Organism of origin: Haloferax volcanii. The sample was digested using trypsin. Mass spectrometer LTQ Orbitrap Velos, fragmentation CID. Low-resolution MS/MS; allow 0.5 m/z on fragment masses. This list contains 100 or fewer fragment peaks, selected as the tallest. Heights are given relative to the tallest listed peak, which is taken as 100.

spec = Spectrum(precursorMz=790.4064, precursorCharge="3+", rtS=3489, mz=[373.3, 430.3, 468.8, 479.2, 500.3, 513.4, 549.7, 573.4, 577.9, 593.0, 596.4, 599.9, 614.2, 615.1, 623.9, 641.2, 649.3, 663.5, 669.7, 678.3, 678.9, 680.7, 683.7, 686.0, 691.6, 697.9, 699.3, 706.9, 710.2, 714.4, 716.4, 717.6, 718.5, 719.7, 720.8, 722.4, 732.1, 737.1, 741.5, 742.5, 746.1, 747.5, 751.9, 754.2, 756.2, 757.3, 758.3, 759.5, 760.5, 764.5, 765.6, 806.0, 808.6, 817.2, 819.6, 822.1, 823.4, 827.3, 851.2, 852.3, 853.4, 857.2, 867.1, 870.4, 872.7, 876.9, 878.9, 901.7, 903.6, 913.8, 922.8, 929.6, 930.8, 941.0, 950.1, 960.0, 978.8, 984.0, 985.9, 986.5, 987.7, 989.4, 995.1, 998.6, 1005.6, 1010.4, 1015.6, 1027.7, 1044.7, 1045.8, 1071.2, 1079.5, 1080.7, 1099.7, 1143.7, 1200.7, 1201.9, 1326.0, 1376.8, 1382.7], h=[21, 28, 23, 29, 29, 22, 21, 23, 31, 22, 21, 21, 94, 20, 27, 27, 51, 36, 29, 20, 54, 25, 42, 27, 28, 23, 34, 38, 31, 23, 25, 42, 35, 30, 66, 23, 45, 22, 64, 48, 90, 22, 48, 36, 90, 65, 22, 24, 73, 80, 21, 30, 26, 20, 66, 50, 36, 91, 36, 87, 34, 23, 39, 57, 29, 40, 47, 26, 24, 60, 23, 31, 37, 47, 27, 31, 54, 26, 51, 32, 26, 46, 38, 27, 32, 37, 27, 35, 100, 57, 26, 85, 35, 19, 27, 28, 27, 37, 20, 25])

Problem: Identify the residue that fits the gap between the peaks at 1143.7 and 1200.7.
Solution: The spacing comes out at 57.0. That corresponds to glycine (G), residue mass 57.0.

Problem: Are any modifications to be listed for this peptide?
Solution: The answer is no.

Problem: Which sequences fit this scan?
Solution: {"VLESDHRFNAGVGGAVQSDGVVR": "99%"}

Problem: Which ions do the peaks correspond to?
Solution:
y(3): 373.3
y(4): 430.3
b(9)^2: 549.7
b(11)^2: 614.2
b(12)^2: 663.5
b(14)^2: 720.8
b(15)^2: 756.2
y(7): 760.5
y(18)^2: 913.8
y(11): 1044.7
y(11) iso1: 1045.8
y(12): 1143.7
y(13): 1200.7
b(13): 1382.7

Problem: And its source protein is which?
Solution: Plant-type L-asparaginase (JK351_04110, A0A8T5BZ86), residues 46 to 68.

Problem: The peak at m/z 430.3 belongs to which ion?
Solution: Peak m/z 430.3 -> y(4): the last 4 residues (GVVR), charge 1+.